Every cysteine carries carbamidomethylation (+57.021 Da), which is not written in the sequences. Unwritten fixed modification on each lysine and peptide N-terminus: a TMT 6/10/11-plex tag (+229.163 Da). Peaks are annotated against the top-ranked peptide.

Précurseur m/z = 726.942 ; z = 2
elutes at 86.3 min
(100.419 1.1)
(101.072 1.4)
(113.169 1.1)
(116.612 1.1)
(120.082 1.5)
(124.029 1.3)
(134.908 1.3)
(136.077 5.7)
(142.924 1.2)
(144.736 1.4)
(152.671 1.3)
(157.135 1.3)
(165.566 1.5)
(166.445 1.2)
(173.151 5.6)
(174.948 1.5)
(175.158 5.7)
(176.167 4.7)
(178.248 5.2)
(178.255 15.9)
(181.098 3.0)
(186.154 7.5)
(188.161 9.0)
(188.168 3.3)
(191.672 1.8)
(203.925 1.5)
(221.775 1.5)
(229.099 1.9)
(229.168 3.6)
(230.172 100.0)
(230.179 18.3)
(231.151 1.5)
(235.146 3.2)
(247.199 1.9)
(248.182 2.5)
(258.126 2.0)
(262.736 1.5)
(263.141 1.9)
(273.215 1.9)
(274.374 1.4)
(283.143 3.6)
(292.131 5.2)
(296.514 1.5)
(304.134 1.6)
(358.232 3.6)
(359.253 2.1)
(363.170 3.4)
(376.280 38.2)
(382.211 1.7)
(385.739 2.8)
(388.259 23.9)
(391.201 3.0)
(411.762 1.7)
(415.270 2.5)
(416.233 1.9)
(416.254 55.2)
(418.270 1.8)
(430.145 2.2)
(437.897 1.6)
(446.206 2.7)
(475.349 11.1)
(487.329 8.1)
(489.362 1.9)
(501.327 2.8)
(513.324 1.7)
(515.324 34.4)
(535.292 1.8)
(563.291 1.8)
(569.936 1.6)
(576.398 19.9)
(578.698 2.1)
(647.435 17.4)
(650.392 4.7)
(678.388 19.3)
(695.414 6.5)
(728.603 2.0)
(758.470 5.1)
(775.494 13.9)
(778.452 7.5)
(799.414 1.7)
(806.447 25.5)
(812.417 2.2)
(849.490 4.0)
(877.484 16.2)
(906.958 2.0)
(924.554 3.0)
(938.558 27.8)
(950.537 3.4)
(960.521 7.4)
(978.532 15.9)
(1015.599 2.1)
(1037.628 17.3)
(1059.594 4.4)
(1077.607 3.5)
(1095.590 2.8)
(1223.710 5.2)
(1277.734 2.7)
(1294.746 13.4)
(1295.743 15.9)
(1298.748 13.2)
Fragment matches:
* 376.280 = y1
* 475.349 = y2
* 576.398 = y3
* 647.435 = y4
* 775.494 = y5
* 938.558 = y6
* 1037.628 = y7
* 416.254 = b1
* 515.324 = b2
* 678.388 = b3
* 806.447 = b4
* 877.484 = b5
* 978.532 = b6
* 1077.607 = b7
* 359.253 = y1-NH3
* 758.470 = y5-NH3
* 960.521 = b6-H2O
* 1059.594 = b7-H2O
* 388.259 = a1
* 487.329 = a2
* 650.392 = a3
* 778.452 = a4
* 849.490 = a5
* 950.537 = a6
* 235.146 = int VY-CO
* 263.141 = int VY
* 292.131 = int YQ
* 363.170 = int YQA
* 391.201 = int VYQ
* 101.072 = immonium Q
* 136.077 = immonium Y
* 230.172 = tag ion
Likeliest peptide: WVYQATVK (prob. 99%)
Elemental formula: C64[13C]8H111N13[15N]2O16 | Monoisotopic mass: 1451.8542 Da | Share of listed intensity explained: 69% | Protein: Carbamoyl phosphate synthase small chain (carA, B8FT11) | Organism: Desulfitobacterium hafniense

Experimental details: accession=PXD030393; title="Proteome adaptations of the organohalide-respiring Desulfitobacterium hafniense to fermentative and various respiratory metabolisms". Sampled organism(s): Desulfitobacterium hafniense DCB-2. Sample details: strain: DCB-2; material: cells; extract: OFF-Gel peptide fraction; fraction: 12. Peptides were generated by digestion with trypsin. MS2 spectra: HCD, acquired on Orbitrap Fusion Lumos.